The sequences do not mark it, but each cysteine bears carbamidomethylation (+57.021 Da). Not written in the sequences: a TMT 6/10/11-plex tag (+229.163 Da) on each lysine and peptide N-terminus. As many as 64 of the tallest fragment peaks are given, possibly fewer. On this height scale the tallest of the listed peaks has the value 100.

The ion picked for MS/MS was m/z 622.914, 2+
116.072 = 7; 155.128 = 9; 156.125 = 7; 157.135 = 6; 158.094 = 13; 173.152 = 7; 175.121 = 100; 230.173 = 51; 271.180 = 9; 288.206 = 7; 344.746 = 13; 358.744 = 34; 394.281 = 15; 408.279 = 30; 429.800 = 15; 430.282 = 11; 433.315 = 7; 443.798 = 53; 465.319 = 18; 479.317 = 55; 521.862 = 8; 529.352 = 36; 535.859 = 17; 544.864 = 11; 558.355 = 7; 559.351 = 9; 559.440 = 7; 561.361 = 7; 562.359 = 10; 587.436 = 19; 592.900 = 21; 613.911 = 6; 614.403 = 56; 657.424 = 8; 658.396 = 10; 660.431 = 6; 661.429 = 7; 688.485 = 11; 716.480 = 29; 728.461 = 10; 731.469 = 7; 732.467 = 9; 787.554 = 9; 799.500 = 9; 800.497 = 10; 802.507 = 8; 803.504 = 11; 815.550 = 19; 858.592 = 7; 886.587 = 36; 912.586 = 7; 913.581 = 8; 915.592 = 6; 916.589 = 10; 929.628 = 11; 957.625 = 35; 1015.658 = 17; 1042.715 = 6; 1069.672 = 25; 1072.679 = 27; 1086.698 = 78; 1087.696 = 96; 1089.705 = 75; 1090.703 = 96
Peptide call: KEVAALR - near certain
Calculated monoisotopic mass: 1243.8018 Da
Backbone bonds with an ion: 6 of 6
Organism: Desulfitobacterium hafniense
Observed mass: 1243.813 Da
Order not fixed by the main ion series: none
Peak annotations:
158.094  y1-NH3+
175.121  y1+
230.173  intact tag
271.180  y2-NH3+
288.206  y2+
430.282  y4+
443.798  b4++
479.317  b5++
529.352  y5+
535.859  b6++
559.440  a1+
587.436  b1+
613.911  precursor-H2O++
614.403  precursor-NH3++
658.396  y6+
688.485  a2+
716.480  b2+
787.554  a3+
815.550  b3+
858.592  a4+
886.587  b4+
929.628  a5+
957.625  b5+

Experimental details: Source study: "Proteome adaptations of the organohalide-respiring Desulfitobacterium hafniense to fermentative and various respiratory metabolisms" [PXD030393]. The sample originates from Desulfitobacterium hafniense DCB-2. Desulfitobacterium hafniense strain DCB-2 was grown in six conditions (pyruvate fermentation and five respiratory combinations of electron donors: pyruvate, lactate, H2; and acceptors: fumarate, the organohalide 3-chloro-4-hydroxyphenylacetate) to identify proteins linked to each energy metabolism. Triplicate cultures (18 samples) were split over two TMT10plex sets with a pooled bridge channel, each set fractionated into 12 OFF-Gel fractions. The sample: strain: DCB-2; material: cells; extract: OFF-Gel peptide fraction; fraction: 12. Digestion of the proteins employed trypsin. Note that the data were acquired on Orbitrap Fusion Lumos with HCD fragmentation.